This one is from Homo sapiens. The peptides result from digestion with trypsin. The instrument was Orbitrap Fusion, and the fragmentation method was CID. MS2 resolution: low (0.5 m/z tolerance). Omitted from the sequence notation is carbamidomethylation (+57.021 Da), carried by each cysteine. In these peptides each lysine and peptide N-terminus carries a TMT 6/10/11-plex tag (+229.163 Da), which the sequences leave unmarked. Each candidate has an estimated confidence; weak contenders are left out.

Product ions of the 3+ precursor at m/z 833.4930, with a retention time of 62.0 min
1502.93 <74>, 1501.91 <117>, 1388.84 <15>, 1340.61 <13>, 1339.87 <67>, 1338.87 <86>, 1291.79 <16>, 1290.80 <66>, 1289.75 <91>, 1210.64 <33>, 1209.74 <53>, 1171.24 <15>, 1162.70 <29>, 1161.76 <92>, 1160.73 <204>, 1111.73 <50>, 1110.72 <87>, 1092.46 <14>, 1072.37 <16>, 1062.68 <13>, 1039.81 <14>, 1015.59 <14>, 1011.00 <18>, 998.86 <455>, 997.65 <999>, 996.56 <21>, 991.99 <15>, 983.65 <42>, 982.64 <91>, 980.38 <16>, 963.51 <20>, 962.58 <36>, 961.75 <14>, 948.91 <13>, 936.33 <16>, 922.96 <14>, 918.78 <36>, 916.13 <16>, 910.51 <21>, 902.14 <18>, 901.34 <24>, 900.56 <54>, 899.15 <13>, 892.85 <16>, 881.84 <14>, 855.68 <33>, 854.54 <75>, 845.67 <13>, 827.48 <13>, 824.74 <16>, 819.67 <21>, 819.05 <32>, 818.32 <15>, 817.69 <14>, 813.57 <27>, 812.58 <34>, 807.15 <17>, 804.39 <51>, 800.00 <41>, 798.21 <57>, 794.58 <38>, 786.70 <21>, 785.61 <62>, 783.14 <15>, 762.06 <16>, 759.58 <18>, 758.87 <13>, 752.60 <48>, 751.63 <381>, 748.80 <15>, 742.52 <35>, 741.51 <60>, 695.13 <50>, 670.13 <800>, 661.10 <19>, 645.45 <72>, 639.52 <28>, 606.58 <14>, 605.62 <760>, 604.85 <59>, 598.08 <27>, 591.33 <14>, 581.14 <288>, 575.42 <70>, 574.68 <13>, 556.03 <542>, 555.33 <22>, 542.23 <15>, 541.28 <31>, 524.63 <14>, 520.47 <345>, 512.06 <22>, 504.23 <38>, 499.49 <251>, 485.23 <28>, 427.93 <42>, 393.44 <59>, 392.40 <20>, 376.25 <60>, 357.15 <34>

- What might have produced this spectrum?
  1. VLVTVIQGAVEYPDPIAQK (almost certain)

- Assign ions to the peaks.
  376.25: y1
575.42: y3
785.61: y5
393.44: y5++
900.56: y6
997.65: y7
499.49: y7++
1160.73: y8
581.14: y8++
1289.75: y9
645.45: y9++
1388.84: y10
695.13: y10++
741.51: b5
854.54: b6
982.64: b7
520.47: b8++
1110.72: b9
556.03: b9++
1209.74: b10
605.62: b10++
1338.87: b11
670.13: b11++
1501.91: b12
751.63: b12++
800.00: b13++
962.58: b16++
786.70: y5 M+1
855.68: b6 M+1
983.65: b7 M+1
1111.73: b9 M+1
1161.76: y8 M+1
1210.64: b10 M+1
1290.80: y9 M+1
1339.87: b11 M+1
1502.93: b12 M+1

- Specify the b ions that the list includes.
  b5, b6, b7, b8, b9, b10, b11, b12, b13 and b16.

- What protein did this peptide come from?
  Exportin-T (XPOT, O43592), residues 825 to 843.

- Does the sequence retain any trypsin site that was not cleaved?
  None.